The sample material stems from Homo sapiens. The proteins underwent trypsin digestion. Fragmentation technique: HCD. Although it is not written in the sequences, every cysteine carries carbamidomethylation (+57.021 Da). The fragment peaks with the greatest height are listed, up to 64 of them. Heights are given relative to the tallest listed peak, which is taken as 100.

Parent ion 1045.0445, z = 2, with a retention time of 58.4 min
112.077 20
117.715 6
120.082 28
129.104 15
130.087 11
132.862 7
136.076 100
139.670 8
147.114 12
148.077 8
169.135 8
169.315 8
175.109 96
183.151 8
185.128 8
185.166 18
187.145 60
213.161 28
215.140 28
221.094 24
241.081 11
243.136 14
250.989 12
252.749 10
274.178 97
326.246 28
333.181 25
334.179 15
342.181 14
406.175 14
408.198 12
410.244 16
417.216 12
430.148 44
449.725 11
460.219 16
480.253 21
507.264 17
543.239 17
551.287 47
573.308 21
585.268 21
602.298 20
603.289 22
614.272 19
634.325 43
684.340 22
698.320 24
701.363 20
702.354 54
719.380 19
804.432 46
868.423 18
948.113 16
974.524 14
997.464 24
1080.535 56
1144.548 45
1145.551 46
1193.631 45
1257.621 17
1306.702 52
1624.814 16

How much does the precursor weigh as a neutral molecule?
Neutral mass: 2088.074 Da; formula: (m/z − 1.00728) × 2.

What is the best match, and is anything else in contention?
#1 TLYGANVIIFEGIM[Oxidation]AFADK | 99%

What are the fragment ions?
147.114 -> y1, 333.181 -> y3, 480.253 -> y4, 551.287 -> y5, 698.320 -> y6, 868.423 -> y8, 997.464 -> y9, 1144.548 -> y10, 1257.621 -> y11, 215.140 -> b2, 719.380 -> b7, 129.104 -> y1-H2O, 130.087 -> y1-NH3, 634.325 -> y6-CH4SO, 804.432 -> y8-CH4SO, 1193.631 -> y11-CH4SO, 417.216 -> b4-H2O, 602.298 -> b6-H2O, 603.289 -> b6-NH3, 701.363 -> b7-H2O, 702.354 -> b7-NH3, 187.145 -> a2, 326.246 -> internal VII, 334.179 -> internal LYG, 342.181 -> internal GANV, 406.175 -> internal YGAN, 120.082 -> immonium F, 136.076 -> immonium Y, 1145.551 -> y10 M+1

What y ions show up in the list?
y1, y3, y4, y5, y6, y8, y9, y10 and y11.